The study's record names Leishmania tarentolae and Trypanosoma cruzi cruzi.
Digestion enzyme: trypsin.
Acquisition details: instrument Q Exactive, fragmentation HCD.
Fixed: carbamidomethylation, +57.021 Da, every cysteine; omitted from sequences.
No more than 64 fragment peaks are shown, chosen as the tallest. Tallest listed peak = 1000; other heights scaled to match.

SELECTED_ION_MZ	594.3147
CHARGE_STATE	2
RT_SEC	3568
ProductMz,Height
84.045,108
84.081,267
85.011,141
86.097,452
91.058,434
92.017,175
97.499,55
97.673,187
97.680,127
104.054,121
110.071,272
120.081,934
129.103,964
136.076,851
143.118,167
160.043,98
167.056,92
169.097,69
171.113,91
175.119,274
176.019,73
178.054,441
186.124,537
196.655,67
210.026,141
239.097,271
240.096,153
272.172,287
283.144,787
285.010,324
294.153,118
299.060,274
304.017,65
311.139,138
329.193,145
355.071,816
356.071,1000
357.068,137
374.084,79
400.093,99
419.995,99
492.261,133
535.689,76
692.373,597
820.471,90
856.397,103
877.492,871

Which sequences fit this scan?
{"FYGKVTYGPR": "confident"}

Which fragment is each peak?
175.119 y1
272.172 y2
329.193 y3
492.261 y4
692.373 y6
820.471 y7
877.492 y8
311.139 b2
283.144 a2
84.081 immonium K-NH3
120.081 immonium F
136.076 immonium Y

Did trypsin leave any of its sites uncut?
n = 1; after K4.

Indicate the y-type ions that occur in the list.
y1, y2, y3, y4, y6, y7 and y8.

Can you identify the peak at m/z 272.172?
The ion at m/z 272.172 is y2, corresponding to the last 2 residues (PR), charge 1+.

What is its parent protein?
Uncharacterized protein (LtaPh_2612500, A0A640KK99, Leishmania tarentolae), residues 173 to 182.